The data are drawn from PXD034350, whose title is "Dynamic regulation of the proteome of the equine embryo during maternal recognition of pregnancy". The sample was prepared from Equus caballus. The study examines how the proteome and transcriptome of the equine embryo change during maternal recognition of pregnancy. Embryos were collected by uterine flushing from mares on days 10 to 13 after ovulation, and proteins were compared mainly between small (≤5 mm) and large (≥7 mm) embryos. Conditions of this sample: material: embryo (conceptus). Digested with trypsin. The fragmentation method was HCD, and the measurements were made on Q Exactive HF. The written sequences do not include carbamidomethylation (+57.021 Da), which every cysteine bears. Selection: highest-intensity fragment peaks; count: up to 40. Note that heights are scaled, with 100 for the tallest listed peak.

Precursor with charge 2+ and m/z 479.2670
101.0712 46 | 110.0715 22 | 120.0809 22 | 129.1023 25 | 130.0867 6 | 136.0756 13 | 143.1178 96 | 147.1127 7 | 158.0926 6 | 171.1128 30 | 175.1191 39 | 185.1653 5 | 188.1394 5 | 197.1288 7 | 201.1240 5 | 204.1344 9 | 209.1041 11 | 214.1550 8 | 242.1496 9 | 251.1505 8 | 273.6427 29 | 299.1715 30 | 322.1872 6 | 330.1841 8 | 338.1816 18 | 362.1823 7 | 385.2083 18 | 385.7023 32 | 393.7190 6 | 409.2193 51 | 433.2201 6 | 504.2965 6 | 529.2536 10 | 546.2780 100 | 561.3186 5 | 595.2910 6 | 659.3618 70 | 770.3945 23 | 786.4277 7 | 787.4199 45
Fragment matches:
imm(Q)	101.0712
imm(H)	110.0715
imm(Y)	136.0756
a2	143.1178
y1-NH3	158.0926
b2	171.1128
y1	175.1191
int. HA	209.1041
int. LQ-CO	214.1550
int. LQ	242.1496
int. LH	251.1505
y4^2	273.6427
b3	299.1715
int. LHA	322.1872
y5^2	330.1841
y2	338.1816
y6-NH3^2	385.7023
y3	409.2193
y4-NH3	529.2536
y4	546.2780
y5	659.3618
y6-NH3	770.3945
y6	787.4199
ID: GLQLHAYR
Conf.: high
Modified residues: none | Bonds covered: 6 of 7 | Protein match: Aspartate aminotransferase, mitochondrial (GOT2, P08907) | Organism: Equus caballus | Measured neutral mass: 956.519 Da | Peptide ends: one end was not made by the enzyme